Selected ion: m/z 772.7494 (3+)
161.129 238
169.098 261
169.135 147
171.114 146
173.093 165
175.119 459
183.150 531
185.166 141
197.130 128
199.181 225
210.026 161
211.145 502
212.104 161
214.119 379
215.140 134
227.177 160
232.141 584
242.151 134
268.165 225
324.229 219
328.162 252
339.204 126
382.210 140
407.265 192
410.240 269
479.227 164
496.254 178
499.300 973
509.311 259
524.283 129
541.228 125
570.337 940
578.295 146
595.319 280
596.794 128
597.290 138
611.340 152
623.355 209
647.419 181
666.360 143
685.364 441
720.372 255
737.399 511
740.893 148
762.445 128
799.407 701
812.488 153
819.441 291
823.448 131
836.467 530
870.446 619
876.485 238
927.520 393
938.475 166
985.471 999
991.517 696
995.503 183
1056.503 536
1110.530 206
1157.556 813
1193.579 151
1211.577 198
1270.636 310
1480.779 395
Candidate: VNNPAVAAVPILTADANDAPAVGR, 0.99
Modifications: none
Chemical formula: C100H166N30O33
From protein: Saccharopine dehydrogenase NADP binding domain-containing protein (CHLRE_06g277100v5, A0A2K3DNQ6)
Residues: 60-83
Protein's organism: Chlamydomonas reinhardtii
Annotation: y1 = 175.119; y2 = 232.141; y5 = 499.300; y6 = 570.337; y7 = 685.364; y8 = 799.407; y9 = 870.446; y10 = 985.471; y11 = 1056.503; y12 = 1157.556; y13 = 1270.636; y15 = 1480.779; y15(2+) = 740.893; b2 = 214.119; b3 = 328.162; b5 = 496.254; b6 = 595.319; b7 = 666.360; b8 = 737.399; b9 = 836.467; b5-NH3 = 479.227; b6-NH3 = 578.295; b8-NH3 = 720.372; b9-NH3 = 819.441; internal-PA = 169.098; internal-VP-CO = 169.135; internal-AV = 171.114; internal-TA = 173.093; internal-PI-CO = 183.150; internal-VP = 197.130; internal-IL-CO = 199.181; internal-PI = 211.145; internal-NP = 212.104; internal-LT = 215.140; internal-IL = 227.177; internal-AVA = 242.151; internal-PAV = 268.165; internal-PIL = 324.229; internal-PAVA = 339.204; internal-NPAV = 382.210; internal-PAVAA = 410.240; internal-PAVAAV = 509.311; internal-PILTAD = 611.340

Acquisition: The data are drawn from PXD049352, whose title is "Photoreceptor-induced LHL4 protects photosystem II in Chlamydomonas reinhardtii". Taxon: Chlamydomonas reinhardtii. The peptides come from proteins digested with trypsin. The data come from Orbitrap Exploris 480.